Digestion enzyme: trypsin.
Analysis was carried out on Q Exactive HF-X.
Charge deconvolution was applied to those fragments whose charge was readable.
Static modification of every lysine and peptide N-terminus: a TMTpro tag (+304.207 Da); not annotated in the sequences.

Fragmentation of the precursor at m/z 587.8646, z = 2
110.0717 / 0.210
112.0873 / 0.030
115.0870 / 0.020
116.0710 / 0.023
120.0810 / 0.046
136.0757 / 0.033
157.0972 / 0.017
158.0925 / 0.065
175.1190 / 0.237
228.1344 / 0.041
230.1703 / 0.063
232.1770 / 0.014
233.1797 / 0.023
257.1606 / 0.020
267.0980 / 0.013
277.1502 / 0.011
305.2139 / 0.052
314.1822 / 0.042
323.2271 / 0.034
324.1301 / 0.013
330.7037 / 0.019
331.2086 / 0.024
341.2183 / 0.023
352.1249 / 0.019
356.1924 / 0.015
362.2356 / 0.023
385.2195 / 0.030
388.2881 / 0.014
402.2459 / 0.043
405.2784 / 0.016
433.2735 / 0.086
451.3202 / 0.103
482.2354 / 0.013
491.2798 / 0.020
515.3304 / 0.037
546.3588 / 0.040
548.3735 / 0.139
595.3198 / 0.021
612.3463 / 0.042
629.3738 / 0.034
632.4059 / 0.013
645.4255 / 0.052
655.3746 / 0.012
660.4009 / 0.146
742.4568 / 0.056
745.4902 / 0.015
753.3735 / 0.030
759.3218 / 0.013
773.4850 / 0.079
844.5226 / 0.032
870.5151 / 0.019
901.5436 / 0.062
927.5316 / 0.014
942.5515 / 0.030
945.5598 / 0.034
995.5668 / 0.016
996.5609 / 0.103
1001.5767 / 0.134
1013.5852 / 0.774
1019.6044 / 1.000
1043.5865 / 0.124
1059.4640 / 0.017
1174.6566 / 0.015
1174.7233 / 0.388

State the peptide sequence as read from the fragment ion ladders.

The precursor ion at m/z 587.8646 carries charge 2+, so its neutral mass is 1173.715 Da.

Take water plus a proton (19.018) as the start and read the y series from the C-terminus:
y1 175.1190: +156.1012 = R
y? 331.2086: +156.0896 = a gap (could be R, or G + V, in either order)
y? 402.2459: +71.0373 = A
y? 515.3304: +113.0845 = L/I
y? 629.3738: +114.0434 = N
y? 742.4568: +113.0830 = L/I
Gap from the last y ion to MH+: 432.27 = Q with the terminal +304.21

b series read N-terminus first; origin at a proton (1.007):
b1 433.2735: +432.2662 = Q with the terminal +304.21
b2 546.3588: +113.0853 = L/I
b3 660.4009: +114.0421 = N
b4 773.4850: +113.0841 = L/I
b5 844.5226: +71.0376 = A
b6 901.5436: +57.0210 = G
Interval from the last b ion to the full peptide (MH+ less H2O): 255.17 = a gap (could be R + V, in either order)

Given the precursor mass, the b ion at 901.5436 and the y ion at 175.1190 break bonds that are 99.07 apart: V

Peptide matched to the spectrum: QLNLAGVR, computed mass 1173.715 Da. The masses do not tell L from I, so that choice is not read from the ladders.

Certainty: almost certain
Explained peaks: 112.0873 imm. R-NH3, 158.0925 y1-NH3, 175.1190 y1, 228.1344 int(AGV), 257.1606 y2-NH3, 305.2139 tag ion, 314.1822 y3-NH3, 331.2086 y3, 341.2183 int(LNL), 356.1924 int(NLAG), 385.2195 y4-NH3, 402.2459 y4, 405.2784 a1, 433.2735 b1, 515.3304 y5, 546.3588 b2, 612.3463 y6-NH3, 629.3738 y6, 632.4059 a3, 660.4009 b3, 742.4568 y7, 745.4902 a4, 773.4850 b4, 844.5226 b5, 901.5436 b6, 1174.7233 p